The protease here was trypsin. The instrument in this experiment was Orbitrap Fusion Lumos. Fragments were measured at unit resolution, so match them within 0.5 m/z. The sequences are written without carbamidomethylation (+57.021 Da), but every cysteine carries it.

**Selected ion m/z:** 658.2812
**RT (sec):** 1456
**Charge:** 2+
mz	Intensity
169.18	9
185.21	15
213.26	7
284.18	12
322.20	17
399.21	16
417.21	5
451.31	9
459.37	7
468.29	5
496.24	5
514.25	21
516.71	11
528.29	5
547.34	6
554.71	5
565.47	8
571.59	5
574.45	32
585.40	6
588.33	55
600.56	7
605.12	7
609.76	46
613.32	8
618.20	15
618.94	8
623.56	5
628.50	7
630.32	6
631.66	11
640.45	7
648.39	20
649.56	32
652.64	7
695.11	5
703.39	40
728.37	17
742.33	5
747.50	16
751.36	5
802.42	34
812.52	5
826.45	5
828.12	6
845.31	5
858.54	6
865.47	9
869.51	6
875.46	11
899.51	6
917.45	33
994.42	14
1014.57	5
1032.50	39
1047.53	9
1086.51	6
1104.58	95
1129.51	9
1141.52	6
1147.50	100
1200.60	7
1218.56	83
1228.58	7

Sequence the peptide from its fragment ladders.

Precursor m/z = 658.2812, charge = 2+, neutral mass = 1314.548 Da.

y series, C-terminal residue first, counted from water plus a proton (19.018):
y2 322.20: +303.18 = a mass that would fit F + R, or M(+15.99) + R
y3 451.31: +129.11 = E
y4 588.33: +137.02 = H
y5 703.39: +115.06 = D
y6 802.42: +99.03 = V
y7 917.45: +115.03 = D
y8 1032.50: +115.05 = D
y9 1147.50: +115.00 = D
y10 1218.56: +71.06 = A
Delta mass, final y ion to intact peptide (MH+): 97.00 = P

With a proton (1.007) as the starting point, the b ladder from the N-terminus reads:
b2 169.18: +168.17 = a mass that would fit A + P
b3 284.18: +115.00 = D
b4 399.21: +115.03 = D
b5 514.25: +115.04 = D
b6 613.32: +99.07 = V
b7 728.37: +115.05 = D
b8 865.47: +137.10 = H
b9 994.42: +128.95 = E
b10 1141.52: +147.10 = F
Last b -> MH+ - H2O (whole peptide): 156.02 = R

This spectrum was matched to PADDDVDHEFR, which has a computed mass of 1314.548 Da.

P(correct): 99%
Peak annotations:
322.20  y2
451.31  y3
588.33  y4
703.39  y5
802.42  y6
917.45  y7
459.37  y7²⁺
1032.50  y8
516.71  y8²⁺
1147.50  y9
574.45  y9²⁺
1218.56  y10
609.76  y10²⁺
169.18  b2
284.18  b3
399.21  b4
514.25  b5
613.32  b6
728.37  b7
865.47  b8
994.42  b9
1141.52  b10
899.51  y7-H2O
1014.57  y8-H2O
1129.51  y9-H2O
1200.60  y10-H2O
496.24  b5-H2O
585.40  a6
649.56  parent-H2O²⁺